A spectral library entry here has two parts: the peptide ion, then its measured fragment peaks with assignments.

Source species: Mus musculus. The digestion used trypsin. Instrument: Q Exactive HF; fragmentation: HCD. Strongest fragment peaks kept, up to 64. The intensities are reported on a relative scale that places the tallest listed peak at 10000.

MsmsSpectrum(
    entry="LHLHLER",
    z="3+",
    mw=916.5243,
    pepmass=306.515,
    x=np.array([149.024, 149.133, 158.093, 163.039, 165.971, 166.061, 169.086, 175.119, 177.127, 178.134, 180.611, 183.982, 185.081, 194.608, 195.139, 197.071, 205.145, 206.129, 209.127, 210.118, 210.131, 223.155, 225.113, 228.961, 234.124, 237.153, 243.123, 243.949, 251.150, 253.107, 255.880, 257.964, 260.034, 261.959, 262.086, 268.821, 269.125, 270.170, 271.118, 271.943, 275.975, 277.656, 283.877, 286.151, 287.136, 288.029, 288.160, 289.955, 304.162, 334.198, 364.235, 370.198, 382.210, 385.210, 388.210, 392.229, 400.219, 402.727, 416.261, 417.246, 501.295, 537.280, 554.305, 667.389]),
    RelativeIntensity=np.array([500, 905, 462, 2654, 1246, 1967, 351, 4587, 566, 2361, 2388, 569, 389, 692, 665, 809, 470, 533, 533, 622, 2228, 7959, 656, 1010, 1991, 1000, 337, 393, 8823, 414, 760, 816, 305, 726, 325, 3032, 403, 1147, 453, 497, 565, 4346, 524, 327, 419, 750, 408, 328, 3379, 1475, 853, 2173, 334, 398, 438, 308, 389, 3489, 659, 6104, 308, 483, 10000, 3933]),
    label=["", "", "y1-NH3", "", "", "", "", "y1", "", "", "", "", "", "", "", "", "", "", "y3(2+)", "", "", "a2", "", "", "", "", "", "", "b2", "", "", "", "", "", "", "y6(3+)", "", "", "", "", "", "y4(2+)", "", "y2-H2O", "y2-NH3", "", "", "", "y2", "y5(2+)", "b3", "", "", "", "internal HLH", "", "y3-NH3", "y6(2+)", "", "y3", "b4", "y4-NH3", "y4", "y5"]
)
Confidence in the match: almost certain, 99%

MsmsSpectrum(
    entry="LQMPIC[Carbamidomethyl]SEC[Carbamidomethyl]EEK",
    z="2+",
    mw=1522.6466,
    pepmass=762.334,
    x=np.array([147.113, 175.119, 178.053, 183.150, 185.059, 185.917, 193.601, 208.097, 208.196, 208.209, 210.026, 211.144, 214.155, 223.320, 225.124, 242.150, 242.171, 249.123, 258.145, 267.134, 276.156, 305.050, 305.072, 310.159, 332.161, 338.156, 339.944, 340.133, 342.185, 371.175, 373.191, 432.082, 479.229, 537.229, 552.075, 565.228, 576.240, 641.762, 680.833, 694.275, 696.785, 712.331, 747.280, 781.305, 876.324, 878.318, 923.324, 941.336, 943.333, 1005.364, 1008.371, 1010.500, 1054.419, 1124.502, 1133.456, 1151.473, 1263.625, 1265.166, 1282.513, 1285.149, 1378.235, 1393.551, 1394.544, 1547.109]),
    RelativeIntensity=np.array([495, 197, 569, 756, 153, 155, 158, 406, 5605, 805, 488, 536, 294, 166, 1876, 10000, 210, 629, 231, 898, 277, 739, 309, 192, 535, 157, 158, 207, 483, 350, 725, 179, 266, 160, 150, 735, 1555, 837, 302, 187, 216, 163, 328, 961, 294, 180, 205, 2059, 450, 328, 175, 707, 553, 196, 230, 6846, 188, 203, 2634, 163, 162, 181, 231, 201]),
    label=["y1", "", "", "internal PI-CO", "", "", "", "", "", "", "", "internal PI", "a2", "", "b2-NH3", "b2", "", "", "y2-H2O", "", "y2", "", "", "", "", "", "", "", "internal MPI", "internal PIC[Carbamidomethyl]", "b3", "", "", "", "", "y4", "y9(2+)", "y10(2+)", "", "y5", "y11-H2O(2+)", "", "internal PIC[Carbamidomethyl]SEC[Carbamidomethyl]", "y6", "", "", "y7-H2O", "y7", "", "", "", "", "y8", "", "y9-H2O", "y9", "", "", "y10", "", "", "y11-NH3", "y11-NH3 M+1", ""]
)
Confidence in the match: almost certain, 99%

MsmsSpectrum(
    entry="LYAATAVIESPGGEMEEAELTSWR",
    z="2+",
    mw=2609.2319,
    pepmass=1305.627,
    x=np.array([156.467, 168.066, 175.119, 186.076, 191.221, 204.087, 208.221, 208.233, 208.241, 226.119, 274.090, 277.155, 294.204, 297.157, 305.059, 348.191, 366.140, 389.181, 391.899, 414.234, 414.309, 419.229, 428.251, 448.231, 458.246, 478.230, 502.267, 509.308, 527.320, 549.275, 559.285, 573.305, 577.298, 591.315, 601.337, 606.328, 662.366, 672.372, 687.389, 690.383, 786.463, 862.437, 992.486, 1252.574, 1324.689, 1325.701, 1326.703, 1437.635, 1494.645, 1495.654, 1591.711, 1592.707, 1678.747, 1679.743, 1790.777, 1807.799, 1808.786, 1810.811, 1890.839, 1920.874, 1921.863, 2020.936, 2091.991, 2092.951]),
    RelativeIntensity=np.array([565, 915, 1008, 822, 553, 2059, 9243, 8843, 670, 636, 616, 594, 486, 516, 2942, 829, 510, 676, 491, 1065, 483, 975, 793, 1385, 469, 579, 1678, 753, 1377, 941, 598, 2639, 1013, 1960, 729, 473, 1520, 1791, 570, 1836, 652, 575, 752, 955, 974, 1170, 1317, 703, 778, 1307, 5693, 10000, 3235, 4673, 594, 2194, 4915, 667, 594, 1411, 4924, 1605, 903, 748]),
    label=["", "", "y1", "", "", "", "", "", "", "", "", "b2", "", "", "", "b3", "", "", "", "", "", "b4", "", "y3", "", "", "b5-H2O", "", "", "y4", "", "b6-H2O", "", "b6", "", "", "y5", "b7-H2O", "", "b7", "", "y7", "", "", "", "", "", "y12", "y13", "y13 M+1", "y14", "y14 M+1", "y15", "y15 M+1", "y16-NH3", "y16", "", "", "", "y17", "", "", "", ""]
)
Confidence in the match: almost certain, 99%

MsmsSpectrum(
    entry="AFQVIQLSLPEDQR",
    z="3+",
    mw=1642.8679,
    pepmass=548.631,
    x=np.array([143.118, 147.044, 147.113, 157.097, 159.092, 160.067, 169.097, 169.134, 171.113, 173.129, 175.119, 185.165, 187.108, 187.144, 191.118, 197.129, 199.108, 208.260, 208.273, 215.103, 215.139, 219.113, 227.103, 242.150, 246.182, 260.197, 263.085, 268.165, 272.125, 272.172, 294.181, 303.178, 305.058, 312.192, 322.656, 335.151, 347.172, 353.170, 366.204, 400.084, 446.240, 452.242, 468.246, 472.157, 479.286, 487.263, 490.167, 493.715, 508.175, 513.250, 588.321, 639.314, 644.301, 655.825, 656.325, 659.314, 663.813, 691.818, 692.318, 701.305, 714.298, 714.426, 752.400, 844.412]),
    RelativeIntensity=np.array([702, 1212, 2715, 515, 502, 628, 645, 1011, 1252, 519, 1219, 533, 745, 653, 1497, 753, 583, 10000, 5147, 878, 564, 841, 586, 874, 515, 1766, 716, 661, 997, 1384, 544, 2520, 2622, 993, 905, 871, 1283, 595, 731, 495, 544, 487, 674, 692, 659, 541, 829, 516, 764, 569, 813, 546, 4692, 1480, 1571, 700, 486, 1731, 1968, 499, 523, 535, 723, 606]),
    label=["", "", "", "", "", "", "", "", "", "", "y1", "", "", "", "a2", "", "", "", "", "", "", "b2", "", "", "", "", "", "", "", "", "", "y2", "", "", "y5(2+)", "", "b3", "", "", "", "b4", "", "", "", "", "", "", "", "", "", "", "", "y5", "", "", "", "", "", "", "", "", "", "", "y7"]
)
Confidence in the match: almost certain, 99%

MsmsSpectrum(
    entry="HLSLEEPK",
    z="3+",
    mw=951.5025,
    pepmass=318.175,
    x=np.array([141.091, 146.592, 147.113, 149.071, 163.112, 165.091, 167.082, 169.103, 175.119, 178.102, 178.134, 181.098, 181.123, 183.102, 195.077, 199.134, 209.092, 209.129, 213.087, 223.156, 226.155, 227.139, 230.007, 241.083, 244.166, 247.134, 251.151, 254.024, 255.122, 259.093, 265.107, 265.143, 273.006, 283.118, 283.154, 290.143, 290.161, 292.129, 295.838, 300.142, 300.181, 301.128, 301.165, 302.161, 305.051, 308.901, 320.172, 338.183, 355.198, 359.239, 373.208, 397.678, 405.261, 423.271, 433.256, 451.266, 466.231, 484.241, 502.250, 522.307, 552.315, 580.310, 719.107, 719.178]),
    RelativeIntensity=np.array([240, 285, 3044, 195, 214, 400, 246, 1053, 453, 235, 527, 998, 373, 1123, 426, 269, 587, 197, 363, 2117, 1783, 351, 319, 699, 8813, 197, 10000, 220, 339, 219, 234, 665, 274, 413, 313, 207, 5908, 451, 195, 202, 327, 263, 221, 2878, 1186, 275, 2891, 5898, 4861, 321, 258, 207, 391, 314, 1699, 1377, 1061, 2871, 1173, 305, 304, 480, 566, 357]),
    label=["", "", "y1", "", "", "", "", "", "", "y3-H2O(2+)", "", "", "", "", "", "", "", "", "", "a2", "y2-H2O", "y2-NH3", "", "internal EE-H2O", "y2", "", "b2", "", "", "internal EE", "", "", "", "", "", "", "", "", "", "", "", "", "", "", "", "", "b3-H2O", "b3", "y3-H2O", "", "y3", "", "", "a4", "b4-H2O", "b4", "", "y4-H2O", "y4", "", "a5", "b5", "", ""]
)
Confidence in the match: almost certain, 99%

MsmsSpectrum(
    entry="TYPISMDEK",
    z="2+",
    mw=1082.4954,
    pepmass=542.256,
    x=np.array([143.118, 147.113, 170.037, 171.113, 173.129, 174.092, 175.119, 183.141, 183.149, 187.108, 192.102, 193.098, 199.108, 201.124, 210.857, 210.870, 211.144, 216.098, 218.150, 219.080, 237.124, 240.134, 245.077, 247.075, 254.150, 255.145, 258.145, 265.118, 272.159, 272.174, 276.156, 298.177, 305.051, 305.070, 314.135, 325.223, 327.700, 334.107, 353.219, 363.219, 385.256, 391.183, 391.231, 399.223, 401.195, 410.200, 412.753, 427.220, 472.288, 514.236, 522.223, 544.244, 571.357, 604.365, 609.255, 609.313, 645.294, 672.404, 673.285, 722.339, 743.445, 801.381, 819.393, 842.509]),
    RelativeIntensity=np.array([863, 865, 173, 725, 873, 218, 273, 190, 2942, 537, 521, 382, 229, 427, 1505, 298, 1041, 180, 236, 229, 10000, 287, 286, 212, 302, 316, 1233, 901, 176, 203, 1530, 573, 204, 211, 403, 246, 740, 351, 168, 657, 285, 394, 235, 298, 239, 2374, 402, 296, 2169, 261, 427, 1678, 859, 302, 4878, 219, 165, 1919, 286, 1694, 625, 312, 5942, 178]),
    label=["", "y1", "", "", "internal IS-CO", "", "", "", "internal PI-CO", "", "", "", "", "internal IS", "", "", "internal PI", "", "", "internal SM", "a2", "", "internal DE", "internal MD", "", "", "y2-H2O", "b2", "", "", "y2", "internal PIS", "", "", "", "", "", "internal SMD", "", "", "", "y3", "", "", "y7-H2O(2+)", "y7(2+)", "", "", "", "", "y4", "internal PISMD", "", "", "y5", "", "", "", "internal PISMDE", "y6", "", "y7-H2O", "y7", ""]
)
Confidence in the match: almost certain, 99%